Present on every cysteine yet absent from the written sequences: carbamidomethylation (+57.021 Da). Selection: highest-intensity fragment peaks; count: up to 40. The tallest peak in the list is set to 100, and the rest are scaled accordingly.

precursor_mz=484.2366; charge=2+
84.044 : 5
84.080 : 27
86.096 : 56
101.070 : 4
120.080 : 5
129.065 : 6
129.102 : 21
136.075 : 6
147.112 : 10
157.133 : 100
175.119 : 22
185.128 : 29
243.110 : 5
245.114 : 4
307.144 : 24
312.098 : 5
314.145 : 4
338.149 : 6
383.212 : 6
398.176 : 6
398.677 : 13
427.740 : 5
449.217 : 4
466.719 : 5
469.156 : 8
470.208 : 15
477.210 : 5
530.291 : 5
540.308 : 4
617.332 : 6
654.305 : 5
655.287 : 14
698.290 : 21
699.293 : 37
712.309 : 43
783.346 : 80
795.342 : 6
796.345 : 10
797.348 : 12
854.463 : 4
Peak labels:
157.133: a2+
783.346: y7+
86.096: imm(L/I)
712.309: y6+
185.128: b2+
84.080: imm(K-NH3)
307.144: y2+
129.102: y1-H2O+
470.208: y3+
655.287: y5+
147.112: y1+
129.065: internal AG
136.075: imm(Y)
84.044: imm(Q-NH3)
243.110: internal GGQ
314.145: internal AGGQ
101.070: imm(Q)
Interpretation: ALAGGQYCK - very high, 99%
Mods: only the fixed ones
Molecular formula: C41H66N12O13S
Mass error: -0.7 ppm
Bond coverage: 6 of 8
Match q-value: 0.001
Protein: Protein CONSERVED IN THE GREEN LINEAGE AND DIATOMS 27 (KIW84_024969, A0A9D4YI69)
Location: 306-314
Species: Pisum sativum
Measured neutral mass: 966.459 Da
Residues whose order the peaks leave open: A1-L2, G5-Q6

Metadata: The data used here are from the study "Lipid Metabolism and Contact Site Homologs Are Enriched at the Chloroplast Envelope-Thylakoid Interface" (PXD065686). The sample was taken from Lathyrus oleraceus. Pea chloroplasts were lysed, and membranes were separated on discontinuous then continuous sucrose gradients. Fractions were TCA-precipitated, gel-loaded and digested in-gel with trypsin. Peptides were run by nano-LC-MS/MS on a CSH C18 column with an Orbitrap Eclipse and searched with Mascot. The digestion used trypsin. Spectrometer: Orbitrap Eclipse.